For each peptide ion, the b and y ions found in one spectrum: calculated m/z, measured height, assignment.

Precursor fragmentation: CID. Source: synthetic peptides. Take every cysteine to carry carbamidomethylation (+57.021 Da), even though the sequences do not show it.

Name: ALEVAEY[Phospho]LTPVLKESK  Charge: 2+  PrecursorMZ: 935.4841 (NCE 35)
314.171 / 0.060 b3, 363.187 / 0.040 y3, 413.239 / 0.030 b4,
484.277 / 0.020 b5, 491.282 / 0.130 y4, 604.366 / 0.180 y5,
613.319 / 0.040 b6, 629.328 / 0.020 y10^2, 693.849 / 0.030 y11^2,
703.435 / 0.040 y6, 729.368 / 0.290 y12^2, 754.394 / 0.030 b13^2,
778.902 / 0.260 y13^2, 800.488 / 1.000 y7, 818.915 / 0.040 b14^2,
843.424 / 0.070 y14^2, 856.349 / 0.150 b7, 862.431 / 0.030 b15^2,
899.966 / 0.100 y15^2, 901.535 / 0.480 y8, 969.433 / 0.180 b8,
1014.619 / 0.190 y9, 1070.481 / 0.310 b9, 1167.533 / 0.040 b10,
1257.649 / 0.150 y10, 1266.602 / 0.070 b11, 1379.686 / 0.050 b12,
1386.692 / 0.130 y11, 1457.729 / 0.170 y12, 1507.781 / 0.010 b13,
1556.797 / 0.020 y13, 1636.823 / 0.090 b14, 1723.855 / 0.030 b15

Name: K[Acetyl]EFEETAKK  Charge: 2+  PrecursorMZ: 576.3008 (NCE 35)
275.208 / 0.080 y2, 300.155 / 0.260 b2, 346.245 / 0.040 y3,
353.158 / 0.040 b5^2, 426.727 / 0.020 y7^2, 439.201 / 0.020 b7^2,
447.224 / 0.350 b3, 491.248 / 0.040 y8^2, 503.248 / 0.050 b8^2,
705.378 / 0.320 y6, 806.357 / 0.040 b6, 852.446 / 1.000 y7,
877.394 / 0.130 b7, 981.489 / 0.080 y8, 1005.489 / 0.100 b8

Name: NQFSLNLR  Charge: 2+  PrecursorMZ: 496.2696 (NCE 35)
175.119 / 0.030 y1, 243.109 / 0.320 b2, 288.203 / 0.040 y2,
390.177 / 0.150 b3, 402.246 / 0.110 y3, 439.248 / 0.040 y7^2,
477.209 / 0.050 b4, 515.330 / 0.100 y4, 602.362 / 0.350 y5,
749.430 / 1.000 y6, 817.420 / 0.010 b7

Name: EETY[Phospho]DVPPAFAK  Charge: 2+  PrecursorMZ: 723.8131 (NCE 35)
218.150 / 0.010 y2, 365.218 / 0.040 y3, 533.308 / 0.060 y5,
594.770 / 0.120 y10^2, 603.170 / 0.020 b4, 630.361 / 1.000 y6,
729.429 / 0.010 y7, 817.265 / 0.150 b6, 844.456 / 0.050 y8,
1082.408 / 0.020 b9, 1087.486 / 0.030 y9, 1188.534 / 0.020 y10,
1229.476 / 0.020 b10, 1300.513 / 0.040 b11

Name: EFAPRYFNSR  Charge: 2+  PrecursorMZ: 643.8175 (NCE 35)
277.118 / 0.020 b2, 376.194 / 0.020 y3, 470.243 / 0.090 y7^2,
505.762 / 0.050 y8^2, 523.262 / 0.040 y4, 579.296 / 1.000 y9^2,
601.309 / 0.030 b5, 686.326 / 0.070 y5, 1025.484 / 0.030 b8,
1112.516 / 0.030 b9

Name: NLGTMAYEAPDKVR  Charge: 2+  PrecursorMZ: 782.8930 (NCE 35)
228.134 / 0.034 b2, 274.187 / 0.011 y2, 285.156 / 0.045 b3,
386.203 / 0.080 b4, 402.282 / 0.330 y3, 407.725 / 0.023 y7^2,
489.256 / 0.023 y8^2, 517.309 / 0.045 y4, 588.281 / 0.114 b6,
590.295 / 0.114 y10^2, 614.362 / 0.784 y5, 640.819 / 0.148 y11^2,
646.303 / 0.068 b12^2, 669.330 / 1.000 y12^2, 685.399 / 0.830 y6,
695.837 / 0.057 b13^2, 725.872 / 0.386 y13^2, 751.344 / 0.511 b7,
814.442 / 0.636 y7, 880.387 / 0.080 b8, 951.424 / 0.125 b9,
977.505 / 0.943 y8, 1048.477 / 0.727 b10, 1163.504 / 0.091 b11,
1179.583 / 0.352 y10, 1280.630 / 0.125 y11, 1291.599 / 0.011 b12,
1337.652 / 0.239 y12, 1390.667 / 0.125 b13

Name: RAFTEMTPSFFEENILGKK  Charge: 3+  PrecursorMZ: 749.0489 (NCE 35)
228.146 / 0.025 b2, 238.634 / 0.025 b4^2, 275.208 / 0.088 y2,
279.702 / 0.025 y5^2, 303.156 / 0.038 b5^2, 332.229 / 0.112 y3,
336.724 / 0.025 y6^2, 368.676 / 0.025 b6^2, 375.214 / 0.050 b3,
401.245 / 0.050 y7^2, 419.200 / 0.088 b7^2, 445.313 / 0.125 y4,
465.766 / 0.050 y8^2, 467.726 / 0.038 b8^2, 476.262 / 0.062 b4,
511.242 / 0.112 b9^2, 539.301 / 0.275 y9^2, 558.397 / 0.125 y5,
584.776 / 0.137 b10^2, 605.304 / 0.225 b5, 612.835 / 0.213 y10^2,
656.351 / 0.275 y11^2, 658.311 / 0.137 b11^2, 672.440 / 0.188 y6,
704.877 / 0.812 y12^2, 722.832 / 0.213 b12^2, 736.345 / 0.325 b6,
755.401 / 0.025 y13^2, 787.353 / 0.075 b13^2, 801.483 / 0.262 y7,
837.392 / 1.000 b7, 844.375 / 0.162 b14^2, 885.443 / 0.088 y15^2,
900.917 / 0.238 b15^2, 930.525 / 0.525 y8, 934.445 / 0.100 b8,
957.459 / 0.438 b16^2, 985.969 / 0.075 b17^2, 1009.501 / 0.075 y17^2,
1021.477 / 0.275 b9, 1045.019 / 0.288 y18^2, 1050.017 / 0.088 b18^2,
1077.594 / 0.438 y9, 1168.546 / 0.250 b10, 1224.662 / 0.125 y10,
1311.694 / 0.075 y11, 1315.614 / 0.038 b11, 1408.747 / 0.137 y12,
1444.657 / 0.025 b12

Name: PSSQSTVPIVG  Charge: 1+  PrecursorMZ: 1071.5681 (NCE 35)
385.245 / 0.040 y4, 400.183 / 0.170 b4, 484.313 / 0.020 y5,
487.215 / 0.110 b5, 588.262 / 0.040 b6, 672.393 / 0.010 y7,
687.331 / 1.000 b7, 784.384 / 0.030 b8, 887.483 / 0.020 y9,
897.468 / 0.230 b9, 996.536 / 0.680 b10

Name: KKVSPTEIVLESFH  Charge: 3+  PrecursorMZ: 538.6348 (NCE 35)
156.077 / 0.030 y1, 303.145 / 0.060 y2, 316.656 / 0.080 y5^2,
321.203 / 0.010 b6^2, 356.266 / 0.030 b3, 366.190 / 0.120 y6^2,
385.724 / 0.120 b7^2, 390.177 / 0.200 y3, 422.732 / 0.060 y7^2,
442.266 / 0.710 b8^2, 443.298 / 0.070 b4, 487.253 / 0.020 y8^2,
491.800 / 0.850 b9^2, 519.220 / 0.570 y4, 548.342 / 0.350 b10^2,
586.303 / 0.020 y10^2, 612.864 / 0.330 b11^2, 632.304 / 1.000 y5,
641.398 / 0.040 b6, 656.380 / 0.060 b12^2, 729.914 / 0.070 b13^2,
731.372 / 0.450 y6, 743.401 / 0.040 y13^2, 770.441 / 0.130 b7,
844.456 / 0.070 y7, 883.525 / 0.150 b8, 973.499 / 0.010 y8,
982.593 / 0.070 b9

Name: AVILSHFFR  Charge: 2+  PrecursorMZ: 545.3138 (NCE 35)
171.113 / 0.060 b2, 175.119 / 0.020 y1, 284.197 / 0.210 b3,
303.661 / 0.050 y4^2, 322.187 / 0.070 y2, 347.177 / 0.090 y5^2,
397.281 / 0.050 b4, 403.719 / 0.230 y6^2, 460.261 / 1.000 y7^2,
469.256 / 0.150 y3, 484.313 / 0.040 b5, 509.795 / 0.080 y8^2,
606.315 / 0.280 y4, 621.372 / 0.040 b6, 693.347 / 0.770 y5,
768.440 / 0.050 b7, 806.431 / 0.500 y6, 915.509 / 0.040 b8,
919.515 / 0.250 y7

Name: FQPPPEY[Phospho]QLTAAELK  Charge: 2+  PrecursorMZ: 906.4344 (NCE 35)
768.871 / 1.000 y13^2, 873.504 / 0.010 y8, 1439.682 / 0.010 y12,
1536.734 / 0.030 y13